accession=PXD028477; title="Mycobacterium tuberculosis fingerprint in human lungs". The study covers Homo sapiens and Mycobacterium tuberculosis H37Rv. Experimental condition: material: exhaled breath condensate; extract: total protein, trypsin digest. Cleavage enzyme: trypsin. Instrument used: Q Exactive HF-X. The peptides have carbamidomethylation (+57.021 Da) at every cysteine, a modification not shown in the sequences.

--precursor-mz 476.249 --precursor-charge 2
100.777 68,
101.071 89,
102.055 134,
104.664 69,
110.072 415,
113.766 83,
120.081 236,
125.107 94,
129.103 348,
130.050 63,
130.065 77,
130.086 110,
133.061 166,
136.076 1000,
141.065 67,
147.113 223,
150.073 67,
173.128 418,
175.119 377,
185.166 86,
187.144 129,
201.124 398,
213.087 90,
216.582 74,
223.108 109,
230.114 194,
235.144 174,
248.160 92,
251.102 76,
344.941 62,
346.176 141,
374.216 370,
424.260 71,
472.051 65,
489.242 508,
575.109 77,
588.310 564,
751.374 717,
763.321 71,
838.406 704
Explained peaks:
y1 175.119
y3 374.216
y4 489.242
y5 588.310
y6 751.374
y7 838.406
b2 201.124
b3-H2O 346.176
a2 173.128
internal SY-CO 223.108
internal SY 251.102
immonium Q 101.071
immonium Y 136.076
Peptide: LSYVDQAR [near certain, 99%]
Modifications: none; Bond coverage: 6 of 7; Protein: Energy-dependent translational throttle protein EttA (ettA, P9WQK3); Measured neutral mass: 950.483 Da